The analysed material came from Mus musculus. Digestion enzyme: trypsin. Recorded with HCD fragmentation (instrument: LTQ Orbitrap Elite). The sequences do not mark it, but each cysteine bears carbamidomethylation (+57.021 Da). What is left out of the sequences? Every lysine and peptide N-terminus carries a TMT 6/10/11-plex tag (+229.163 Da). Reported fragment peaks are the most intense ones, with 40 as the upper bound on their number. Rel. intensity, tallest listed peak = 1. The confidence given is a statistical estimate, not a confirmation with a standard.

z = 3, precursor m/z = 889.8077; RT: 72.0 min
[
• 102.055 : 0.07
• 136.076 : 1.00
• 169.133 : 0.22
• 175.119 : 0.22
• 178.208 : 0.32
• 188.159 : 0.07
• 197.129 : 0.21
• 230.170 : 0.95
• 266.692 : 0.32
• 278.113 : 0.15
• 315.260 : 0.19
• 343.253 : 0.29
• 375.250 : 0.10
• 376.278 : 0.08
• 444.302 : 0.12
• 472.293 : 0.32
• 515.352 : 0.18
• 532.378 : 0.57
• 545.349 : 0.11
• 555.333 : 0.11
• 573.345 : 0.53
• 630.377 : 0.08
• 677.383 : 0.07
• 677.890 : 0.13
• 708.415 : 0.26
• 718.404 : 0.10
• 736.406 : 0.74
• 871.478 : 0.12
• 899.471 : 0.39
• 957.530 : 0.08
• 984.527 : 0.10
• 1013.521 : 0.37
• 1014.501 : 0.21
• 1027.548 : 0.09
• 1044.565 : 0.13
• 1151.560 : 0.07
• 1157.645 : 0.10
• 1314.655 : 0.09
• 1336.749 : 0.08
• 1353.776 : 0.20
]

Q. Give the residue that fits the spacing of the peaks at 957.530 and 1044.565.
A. It works out to 87.035, which fits serine (S) (residue mass 87.032).

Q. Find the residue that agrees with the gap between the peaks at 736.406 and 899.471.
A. The step is 163.065; tyrosine (Y) has residue mass 163.063 and matches it.

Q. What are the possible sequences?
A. LETYYNATEPVISFYDKR
Confidence: confident, 99%

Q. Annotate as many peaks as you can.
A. 102.06 is immonium E, 136.08 is immonium Y, 169.13 is internal PV-28, 175.12 is y1, 197.13 is internal PV, 230.17 is whole tag, 266.69 is y2(2+), 278.11 is internal YN, 315.26 is a1, 343.25 is b1, 444.30 is a2, 472.29 is b2, 515.35 is y2-17, 532.38 is y2, 545.35 is a3, 555.33 is b3-18, 573.35 is b3, 630.38 is y3-17, 677.38 is y9(2+), 708.42 is a4, 718.40 is b4-18, 736.41 is b4, 871.48 is a5, 899.47 is b5, 957.53 is y5, 1013.52 is b6, 1027.55 is y6-17, 1044.57 is y6, 1157.65 is y7, 1314.66 is b9, 1336.75 is y9-17, 1353.78 is y9